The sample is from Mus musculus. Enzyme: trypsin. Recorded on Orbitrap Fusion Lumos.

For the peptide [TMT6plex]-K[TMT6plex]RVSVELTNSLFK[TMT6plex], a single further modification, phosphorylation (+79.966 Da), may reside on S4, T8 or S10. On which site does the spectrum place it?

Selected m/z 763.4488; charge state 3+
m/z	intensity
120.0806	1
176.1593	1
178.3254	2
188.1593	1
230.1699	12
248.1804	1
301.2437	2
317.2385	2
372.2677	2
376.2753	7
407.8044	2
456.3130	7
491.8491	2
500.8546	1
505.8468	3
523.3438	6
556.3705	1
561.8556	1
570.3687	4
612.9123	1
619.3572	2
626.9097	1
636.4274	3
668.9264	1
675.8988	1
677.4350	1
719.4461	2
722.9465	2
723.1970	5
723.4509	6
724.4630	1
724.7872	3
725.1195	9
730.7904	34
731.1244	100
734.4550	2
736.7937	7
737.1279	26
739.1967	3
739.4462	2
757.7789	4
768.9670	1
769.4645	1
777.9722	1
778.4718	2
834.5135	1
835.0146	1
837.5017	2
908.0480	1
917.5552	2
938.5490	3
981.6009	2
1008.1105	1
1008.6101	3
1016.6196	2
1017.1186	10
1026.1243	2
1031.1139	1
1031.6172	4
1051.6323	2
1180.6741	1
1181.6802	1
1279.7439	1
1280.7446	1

Assigned site S4: [TMT6plex]-K[TMT6plex]RVS[Phospho]VELTNSLFK[TMT6plex]. b6++ at 619.3572, y6 at 938.5490 and y7 at 1051.6323: consistent with S4, not with T8. A modification at S4 accounts for y5 at 837.5017, y6 at 938.5490 and y7 at 1051.6323, whereas one at S10 does not.

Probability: 99%
Ion assignments:
120.0806,imm(F)
230.1699,whole tag
372.2677,b2++
376.2753,y1
456.3130,b4-H3PO4++
505.8468,b5-H3PO4++
523.3438,y2
570.3687,b6-H3PO4++
619.3572,b6++
626.9097,b7-H3PO4++
636.4274,y3
675.8988,b7++
677.4350,b8-H3PO4++
730.7904,prec-H3PO4+++
734.4550,b9-H3PO4++
757.7789,prec-NH3+++
777.9722,b10-H3PO4++
778.4718,b10-H3PO4++ M+1
834.5135,b11-H3PO4++
835.0146,b11-H3PO4++ M+1
837.5017,y5
908.0480,b12-H3PO4++
938.5490,y6
1051.6323,y7
1180.6741,y8
1181.6802,y8 M+1
1279.7439,y9
1280.7446,y9 M+1